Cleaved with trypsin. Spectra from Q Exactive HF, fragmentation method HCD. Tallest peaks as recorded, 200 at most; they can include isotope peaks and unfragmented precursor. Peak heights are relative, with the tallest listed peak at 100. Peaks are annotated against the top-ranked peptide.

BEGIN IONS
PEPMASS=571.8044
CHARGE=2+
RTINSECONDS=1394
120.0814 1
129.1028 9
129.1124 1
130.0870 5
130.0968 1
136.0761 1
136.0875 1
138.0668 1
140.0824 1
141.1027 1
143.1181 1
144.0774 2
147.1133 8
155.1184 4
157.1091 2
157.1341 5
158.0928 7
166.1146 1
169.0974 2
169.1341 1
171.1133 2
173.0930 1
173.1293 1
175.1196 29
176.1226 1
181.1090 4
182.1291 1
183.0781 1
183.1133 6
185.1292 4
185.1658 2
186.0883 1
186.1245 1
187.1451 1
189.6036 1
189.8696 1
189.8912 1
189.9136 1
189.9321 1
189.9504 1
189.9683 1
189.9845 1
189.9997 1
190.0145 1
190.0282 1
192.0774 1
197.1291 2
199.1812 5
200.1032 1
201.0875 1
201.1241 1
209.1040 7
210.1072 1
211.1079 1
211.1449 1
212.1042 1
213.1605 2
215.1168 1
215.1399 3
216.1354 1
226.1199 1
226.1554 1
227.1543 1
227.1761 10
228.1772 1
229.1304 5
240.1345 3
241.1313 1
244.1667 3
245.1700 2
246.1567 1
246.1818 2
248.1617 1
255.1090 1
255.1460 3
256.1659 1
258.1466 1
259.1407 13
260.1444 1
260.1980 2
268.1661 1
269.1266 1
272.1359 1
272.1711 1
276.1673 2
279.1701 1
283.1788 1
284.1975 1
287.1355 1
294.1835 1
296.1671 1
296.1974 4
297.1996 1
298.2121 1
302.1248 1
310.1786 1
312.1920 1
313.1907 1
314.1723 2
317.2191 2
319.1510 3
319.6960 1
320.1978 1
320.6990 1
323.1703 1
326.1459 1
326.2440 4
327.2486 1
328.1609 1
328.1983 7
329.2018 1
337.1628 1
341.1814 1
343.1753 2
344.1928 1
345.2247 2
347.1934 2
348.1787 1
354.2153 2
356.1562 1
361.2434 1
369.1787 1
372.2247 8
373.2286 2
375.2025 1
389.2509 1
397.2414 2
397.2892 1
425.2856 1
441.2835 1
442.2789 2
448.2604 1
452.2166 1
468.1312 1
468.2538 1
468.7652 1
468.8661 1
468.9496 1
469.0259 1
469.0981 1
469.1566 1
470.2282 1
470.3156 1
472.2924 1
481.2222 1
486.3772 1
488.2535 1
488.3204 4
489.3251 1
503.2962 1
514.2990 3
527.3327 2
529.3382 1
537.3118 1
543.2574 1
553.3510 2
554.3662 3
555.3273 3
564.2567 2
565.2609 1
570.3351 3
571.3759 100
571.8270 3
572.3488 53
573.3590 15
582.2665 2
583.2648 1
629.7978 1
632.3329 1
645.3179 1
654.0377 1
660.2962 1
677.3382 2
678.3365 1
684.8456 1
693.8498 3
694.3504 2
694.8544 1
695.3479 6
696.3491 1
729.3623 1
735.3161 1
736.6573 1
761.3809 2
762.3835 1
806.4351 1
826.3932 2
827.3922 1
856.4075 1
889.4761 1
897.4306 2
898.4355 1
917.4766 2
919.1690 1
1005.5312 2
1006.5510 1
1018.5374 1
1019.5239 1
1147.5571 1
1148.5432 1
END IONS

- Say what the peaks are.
  y1 +K = 147.1133; y2 +V = 246.1818; y3 +A = 317.2191; y4 +M = 448.2604; y10 = 1005.5312; b2 +HA = 209.1040; b3 +Q = 337.1628; b5 +SG = 481.2222; b6 +T = 582.2665; b7 +I = 695.3479; b7^2 = 348.1787; b8 +M = 826.3932; b9 +A = 897.4306; y1-H2O = 129.1028; y1-NH3 = 130.0870; y9-NH3 = 917.4766; b3-H2O = 319.1510; b6-H2O = 564.2567; b7-H2O = 677.3382; a2 = 181.1090; b2 M+1 = 210.1072; b6-H2O M+1 = 565.2609; b6 M+1 = 583.2648; b7-H2O M+1 = 678.3365; b7 M+1 = 696.3491; b8 M+1 = 827.3922; b9 M+1 = 898.4355

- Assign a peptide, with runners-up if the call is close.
  HAQSGTIMAVK
Probability correct: 99%

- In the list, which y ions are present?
  y1, y2, y3, y4 and y10.

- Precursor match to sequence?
  The calculated m/z comes out at 571.8030, for an error of +2.5 ppm.

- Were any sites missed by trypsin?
  It has none.

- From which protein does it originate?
  Dual specificity mitogen-activated protein kinase kinase 3 (MAP2K3, P46734), residues 83 to 93.